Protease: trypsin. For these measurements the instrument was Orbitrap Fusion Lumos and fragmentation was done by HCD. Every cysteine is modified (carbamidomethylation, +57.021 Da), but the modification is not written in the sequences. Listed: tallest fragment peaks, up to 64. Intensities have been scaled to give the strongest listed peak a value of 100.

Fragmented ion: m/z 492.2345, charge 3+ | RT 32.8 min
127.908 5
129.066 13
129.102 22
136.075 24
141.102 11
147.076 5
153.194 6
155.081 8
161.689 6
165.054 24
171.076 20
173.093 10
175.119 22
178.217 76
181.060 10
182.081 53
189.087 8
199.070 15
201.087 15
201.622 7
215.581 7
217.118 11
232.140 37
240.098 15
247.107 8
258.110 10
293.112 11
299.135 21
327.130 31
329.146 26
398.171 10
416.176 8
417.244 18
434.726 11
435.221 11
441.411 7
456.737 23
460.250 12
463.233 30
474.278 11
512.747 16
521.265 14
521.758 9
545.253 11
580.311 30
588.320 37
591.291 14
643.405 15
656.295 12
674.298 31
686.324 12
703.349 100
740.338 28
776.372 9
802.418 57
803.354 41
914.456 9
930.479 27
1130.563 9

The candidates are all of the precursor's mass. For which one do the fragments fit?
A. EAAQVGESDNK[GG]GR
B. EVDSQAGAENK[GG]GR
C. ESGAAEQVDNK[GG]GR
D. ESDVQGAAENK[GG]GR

Best fit: C

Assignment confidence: 99%
Assignments: y1+ (175.119), y2+ (232.140), y3+ (474.278), y4+ (588.320), y5+ (703.349), y6+ (802.418), y7+ (930.479), y9+ (1130.563), b5+ (416.176), y5-NH3+ (686.324), y7-H2O++ (456.737), y8-H2O++ (521.265), b2-H2O+ (199.070), b4-H2O+ (327.130), b5-H2O+ (398.171), a2+ (189.087), internal AEQ (329.146)